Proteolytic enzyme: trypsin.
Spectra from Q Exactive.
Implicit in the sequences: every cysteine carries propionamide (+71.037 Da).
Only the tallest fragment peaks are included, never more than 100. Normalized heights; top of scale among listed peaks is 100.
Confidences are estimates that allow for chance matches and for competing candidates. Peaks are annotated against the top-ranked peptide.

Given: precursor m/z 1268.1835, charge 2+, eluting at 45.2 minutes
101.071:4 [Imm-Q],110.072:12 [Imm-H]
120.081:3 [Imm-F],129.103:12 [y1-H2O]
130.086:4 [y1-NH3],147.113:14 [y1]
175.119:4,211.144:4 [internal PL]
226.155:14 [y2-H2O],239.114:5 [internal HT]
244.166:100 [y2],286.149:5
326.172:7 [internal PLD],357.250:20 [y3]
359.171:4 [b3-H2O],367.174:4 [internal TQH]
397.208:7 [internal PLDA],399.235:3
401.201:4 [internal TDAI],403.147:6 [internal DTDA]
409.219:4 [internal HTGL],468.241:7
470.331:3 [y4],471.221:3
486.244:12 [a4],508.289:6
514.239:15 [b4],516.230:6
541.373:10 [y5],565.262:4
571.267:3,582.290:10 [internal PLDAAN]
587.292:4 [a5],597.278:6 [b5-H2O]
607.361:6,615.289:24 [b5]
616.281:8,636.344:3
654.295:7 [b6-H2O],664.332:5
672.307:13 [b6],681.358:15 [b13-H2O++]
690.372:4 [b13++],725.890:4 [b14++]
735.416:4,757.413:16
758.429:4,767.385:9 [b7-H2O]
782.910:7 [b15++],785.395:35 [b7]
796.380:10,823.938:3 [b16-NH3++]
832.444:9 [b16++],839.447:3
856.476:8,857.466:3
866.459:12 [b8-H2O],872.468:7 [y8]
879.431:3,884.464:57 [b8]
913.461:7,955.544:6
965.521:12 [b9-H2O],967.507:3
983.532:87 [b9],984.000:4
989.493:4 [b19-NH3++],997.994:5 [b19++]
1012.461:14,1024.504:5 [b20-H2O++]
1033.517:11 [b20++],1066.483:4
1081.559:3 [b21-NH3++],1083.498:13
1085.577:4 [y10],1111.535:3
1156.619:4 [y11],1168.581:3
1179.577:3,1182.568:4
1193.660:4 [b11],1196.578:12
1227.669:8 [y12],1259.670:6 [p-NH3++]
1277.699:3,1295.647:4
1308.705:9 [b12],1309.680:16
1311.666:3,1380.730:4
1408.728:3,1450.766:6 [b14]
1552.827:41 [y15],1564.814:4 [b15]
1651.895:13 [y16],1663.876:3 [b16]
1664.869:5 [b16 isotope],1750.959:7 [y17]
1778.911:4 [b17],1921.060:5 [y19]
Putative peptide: FTQHTGLVVPLDAANVDTDAIIPK (99%)
Modified residues: none
Molecular formula: C114H183N29O36
Calculated monoisotopic mass: 2534.3381 Da
Bonds covered: 18 of 23
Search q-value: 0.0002
Neutral mass: 2534.352 Da